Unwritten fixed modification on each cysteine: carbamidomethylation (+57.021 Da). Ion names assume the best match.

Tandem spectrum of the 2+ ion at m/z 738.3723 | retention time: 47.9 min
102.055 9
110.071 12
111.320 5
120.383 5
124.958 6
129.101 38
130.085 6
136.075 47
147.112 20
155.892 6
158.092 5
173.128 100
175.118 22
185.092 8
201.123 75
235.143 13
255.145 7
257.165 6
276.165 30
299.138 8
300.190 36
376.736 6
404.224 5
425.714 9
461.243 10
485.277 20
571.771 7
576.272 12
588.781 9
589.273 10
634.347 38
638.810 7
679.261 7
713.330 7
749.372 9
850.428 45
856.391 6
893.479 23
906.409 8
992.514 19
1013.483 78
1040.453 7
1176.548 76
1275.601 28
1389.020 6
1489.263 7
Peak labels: 102.055 = imm. E | 136.075 = imm. Y | 158.092 = y(1)-17 | 173.128 = a(2) | 175.118 = y(1) | 201.123 = b(2) | 276.165 = y(2) | 300.190 = b(3) | 425.714 = y(7)^2 | 588.781 = y(9)^2 | 634.347 = y(5) | 749.372 = y(6) | 850.428 = y(7) | 1013.483 = y(8) | 1176.548 = y(9) | 1275.601 = y(10)
Plausible peptides:
* SLVYYTDKTETR (99%)
Modified residues: none; Calculated monoisotopic mass: 1474.7304 Da; Mass error: -0.2 ppm; Explained intensity: 67%; From protein: Pleckstrin homology-like domain family B member 1,Pleckstrin homology-like domain family B member 3,Pleckstrin homology-like domain family B member 2 (MEDL_45466, A0A8S3TMA2); Position in protein: 465-476; Precursor neutral mass: 1474.730 Da; Stretches of unproven order: S1-L2, K8-E10

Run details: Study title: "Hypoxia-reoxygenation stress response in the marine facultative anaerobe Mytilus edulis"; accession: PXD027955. Taxon: Mytilus edulis. Conditions of this sample: material: digestive gland mitochondria; extract: phosphoprotein enrichment; treatment: normoxic control. Proteolysis: trypsin. Spectra were acquired on Q Exactive.